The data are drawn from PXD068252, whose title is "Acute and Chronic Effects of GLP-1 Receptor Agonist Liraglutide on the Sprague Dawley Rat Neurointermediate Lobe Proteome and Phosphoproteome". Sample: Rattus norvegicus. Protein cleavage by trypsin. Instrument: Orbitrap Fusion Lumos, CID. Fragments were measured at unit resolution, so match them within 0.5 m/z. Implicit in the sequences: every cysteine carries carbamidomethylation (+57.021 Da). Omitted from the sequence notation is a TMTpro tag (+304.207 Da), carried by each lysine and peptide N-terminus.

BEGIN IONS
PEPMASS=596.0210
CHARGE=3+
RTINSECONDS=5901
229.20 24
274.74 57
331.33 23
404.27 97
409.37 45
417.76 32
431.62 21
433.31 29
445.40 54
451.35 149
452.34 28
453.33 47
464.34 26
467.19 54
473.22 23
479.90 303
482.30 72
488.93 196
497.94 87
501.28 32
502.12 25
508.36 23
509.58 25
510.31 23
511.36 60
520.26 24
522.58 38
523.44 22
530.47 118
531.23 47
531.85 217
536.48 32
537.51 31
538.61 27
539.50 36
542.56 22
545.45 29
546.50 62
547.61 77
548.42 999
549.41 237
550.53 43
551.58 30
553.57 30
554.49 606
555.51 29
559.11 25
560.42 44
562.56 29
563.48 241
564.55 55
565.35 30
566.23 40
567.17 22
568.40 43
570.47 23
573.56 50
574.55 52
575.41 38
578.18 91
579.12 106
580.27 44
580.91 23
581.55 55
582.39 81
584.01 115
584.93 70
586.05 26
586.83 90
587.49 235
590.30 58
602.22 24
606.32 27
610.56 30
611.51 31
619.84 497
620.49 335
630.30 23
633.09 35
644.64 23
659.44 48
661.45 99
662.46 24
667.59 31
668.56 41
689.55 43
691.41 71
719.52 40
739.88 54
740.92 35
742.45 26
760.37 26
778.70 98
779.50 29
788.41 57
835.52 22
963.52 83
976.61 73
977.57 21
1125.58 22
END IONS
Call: MVALSTSMLPK (95%)
Molecular formula: C67[13C]14H142N14[15N]4O21S2
Precursor error: +1.2 ppm
Cleavages seen: 6 of 10
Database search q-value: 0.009
Organism: Rattus norvegicus
Measured neutral mass: 1785.041 Da
Marked peaks: {"y1": 451.35, "y1+i": 452.34, "b7-H2O^2": 488.93, "b7^2": 497.94, "y2-H2O": 530.47, "y2": 548.42, "y2+i": 549.41, "b8-H2O^2": 554.49, "b8^2": 563.48, "b3": 606.32, "b9^2": 619.84, "y3": 661.45, "y3+i": 662.46, "b4": 719.52, "y6-NH3": 963.52, "b8": 1125.58}